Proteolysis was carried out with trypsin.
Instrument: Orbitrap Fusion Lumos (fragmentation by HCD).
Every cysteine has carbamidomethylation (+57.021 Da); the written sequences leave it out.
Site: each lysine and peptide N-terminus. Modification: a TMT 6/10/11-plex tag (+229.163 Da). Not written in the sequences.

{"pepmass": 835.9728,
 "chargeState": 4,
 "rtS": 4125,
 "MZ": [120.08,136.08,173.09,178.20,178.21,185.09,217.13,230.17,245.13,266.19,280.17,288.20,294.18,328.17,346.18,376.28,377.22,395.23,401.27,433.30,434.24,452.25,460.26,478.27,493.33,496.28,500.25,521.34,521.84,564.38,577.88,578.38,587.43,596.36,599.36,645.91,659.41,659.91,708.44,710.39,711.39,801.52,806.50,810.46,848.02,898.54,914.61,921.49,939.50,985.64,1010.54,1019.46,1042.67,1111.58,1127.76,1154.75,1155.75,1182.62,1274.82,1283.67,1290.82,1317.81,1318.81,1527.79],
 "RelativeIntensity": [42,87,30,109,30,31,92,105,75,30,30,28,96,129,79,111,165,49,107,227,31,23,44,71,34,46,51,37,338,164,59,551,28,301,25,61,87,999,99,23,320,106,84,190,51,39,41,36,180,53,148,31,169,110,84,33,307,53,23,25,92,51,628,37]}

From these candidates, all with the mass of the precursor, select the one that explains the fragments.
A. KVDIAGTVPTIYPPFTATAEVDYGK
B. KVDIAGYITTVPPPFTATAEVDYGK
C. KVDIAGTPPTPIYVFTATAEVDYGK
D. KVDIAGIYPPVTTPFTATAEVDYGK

(D)

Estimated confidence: 99%
What each peak is: 120.08 immonium F, 136.08 immonium Y, 173.09 int TA, 217.13 int PF-CO, 230.17 tag ion, 245.13 int PF, 294.18 int PPV, 328.17 int TPF-H2O, 346.18 int TPF, 376.28 y1+, 395.23 int PPVT, 401.27 b3++, 433.30 y2+, 493.33 b5++, 496.28 int PPVTT, 521.84 b6++, 578.38 b7++, 587.43 b1+, 596.36 y3+, 659.91 b8++, 708.44 b9++, 711.39 y4+, 801.52 b3+, 806.50 b11++, 810.46 y5+, 848.02 b12-H2O++, 898.54 b13-H2O++, 914.61 b4+, 921.49 y6-H2O+, 939.50 y6+, 985.64 b5+, 1010.54 y7+, 1042.67 b6+, 1111.58 y8+, 1127.76 a7+, 1155.75 b7+, 1182.62 y9+, 1283.67 y10+, 1290.82 a8+, 1318.81 b8+, 1527.79 y12+